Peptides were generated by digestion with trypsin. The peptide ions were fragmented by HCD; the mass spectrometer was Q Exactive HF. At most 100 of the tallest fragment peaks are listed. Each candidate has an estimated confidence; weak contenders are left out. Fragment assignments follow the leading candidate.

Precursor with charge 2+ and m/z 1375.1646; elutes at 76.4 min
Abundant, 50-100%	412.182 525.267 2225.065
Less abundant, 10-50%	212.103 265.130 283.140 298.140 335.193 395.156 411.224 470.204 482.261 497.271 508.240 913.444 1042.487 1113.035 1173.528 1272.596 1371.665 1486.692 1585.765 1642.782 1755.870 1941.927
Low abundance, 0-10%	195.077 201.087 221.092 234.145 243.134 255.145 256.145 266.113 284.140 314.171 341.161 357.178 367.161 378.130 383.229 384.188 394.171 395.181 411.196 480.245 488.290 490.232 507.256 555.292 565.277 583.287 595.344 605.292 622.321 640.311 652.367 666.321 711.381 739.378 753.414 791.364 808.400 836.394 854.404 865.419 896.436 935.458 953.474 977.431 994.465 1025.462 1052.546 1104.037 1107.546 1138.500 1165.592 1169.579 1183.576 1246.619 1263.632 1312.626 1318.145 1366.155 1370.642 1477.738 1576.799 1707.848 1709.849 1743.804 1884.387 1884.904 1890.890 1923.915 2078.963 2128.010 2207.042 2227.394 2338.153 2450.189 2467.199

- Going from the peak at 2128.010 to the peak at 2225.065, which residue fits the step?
  For a gap of 97.055, the match is proline (P), with residue mass 97.053.

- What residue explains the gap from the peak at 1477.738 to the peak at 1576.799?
  They sit 99.061 apart, and that matches valine (V) (residue mass 99.068).

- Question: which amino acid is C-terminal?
  K, lysine.

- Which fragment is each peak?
  412.182 b4 | 2225.065 y20 | 525.267 b5 | 1642.782 y15 | 508.240 b5-NH3 | 1173.528 y10 | 212.103 b2 | 1486.692 y13 | 395.156 b4-NH3 | 1941.927 y18 | 1113.035 y20^2+ | 1755.870 y16 | 298.140 PAE internal | 497.271 a5 | 1272.596 y11 | 913.444 y8 | 1371.665 y12 | 283.140 b3 | 1042.487 y9 | 470.204 PWGE internal | 411.224 PAEL internal | 482.261 y4 | 265.130 b3-H2O | 335.193 y3 | 1585.765 y14 | 2128.010 y19 | 1169.579 y21^2+ | 652.367 y6 | 1884.904 y17 | 2207.042 y20-H2O | 583.287 PWGEL internal | 1107.546 b10 | 266.113 b3-NH3 | 284.140 PW internal | 2338.153 y21 | 384.188 a4 | 994.465 b9 | 753.414 y7 | 622.321 b6 | 394.171 b4-H2O | 507.256 b5-H2O | 195.077 b2-NH3 | 808.400 b7 | 640.311 PWGELG internal | 595.344 y5 | 1263.632 b12 | 256.145 PW-CO internal | 1318.145 y24^2+ | 2467.199 y22 | 865.419 b8 | 234.145 y2 | 201.087 AE internal | 357.178 GELG internal | 1477.738 b14 | 314.171 AEL internal | 243.134 EL internal | 1576.799 b15 | 1104.037 y20-H2O^2+ | 1366.155 precursor-H2O^2+ | 341.161 PWG internal | 1923.915 y18-H2O | 1025.462 y9-NH3 | 977.431 b9-NH3 | 605.292 b6-NH3 | 1707.848 b16 | 255.145 a3 | 1246.619 b12-NH3

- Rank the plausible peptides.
  NPAELPWGELGVDVVMEC(+57.02)TGLFTSK 0.99

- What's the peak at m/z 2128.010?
  That peak, m/z 2128.010, is y19: the last 19 residues (WGELGVDVVMECTGLFTSK), charge 1+.

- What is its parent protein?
  Glyceraldehyde-3-phosphate dehydrogenase, chromosomal (cbbGC, P50321), residues 82 to 106 (not unique: other genes encoding it, 1).

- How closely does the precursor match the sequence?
  Theoretical m/z = 1375.1642, thus error = +0.3 ppm.